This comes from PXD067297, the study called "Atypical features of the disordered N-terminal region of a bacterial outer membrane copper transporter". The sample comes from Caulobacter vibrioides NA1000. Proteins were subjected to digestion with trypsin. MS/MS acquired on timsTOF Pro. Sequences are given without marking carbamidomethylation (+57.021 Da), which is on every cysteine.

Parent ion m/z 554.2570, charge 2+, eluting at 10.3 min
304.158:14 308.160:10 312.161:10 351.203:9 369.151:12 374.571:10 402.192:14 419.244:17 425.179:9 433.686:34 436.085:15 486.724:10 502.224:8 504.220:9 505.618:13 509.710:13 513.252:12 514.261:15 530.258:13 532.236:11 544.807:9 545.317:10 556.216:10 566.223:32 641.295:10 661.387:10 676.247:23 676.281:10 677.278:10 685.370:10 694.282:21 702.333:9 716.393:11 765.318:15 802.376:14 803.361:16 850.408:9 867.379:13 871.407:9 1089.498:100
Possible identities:
1. QITAQDM(ox)ER 99%
PTMs: oxidation on M7 | Formula: C43H74N14O18S | Error: -2.9 ppm | Protein match: Peptidase, M16 family (CCNA_02721, A0A0H3CCX1) | Taxon: Caulobacter vibrioides | Order not shown by the fragments: Q1-I2, D6-M7, E8-R9
Fragment ions: y2 (304.158), y7++ (433.686), y4-CH4SO (502.224), y4 (566.223), y5 (694.282), y6 (765.318)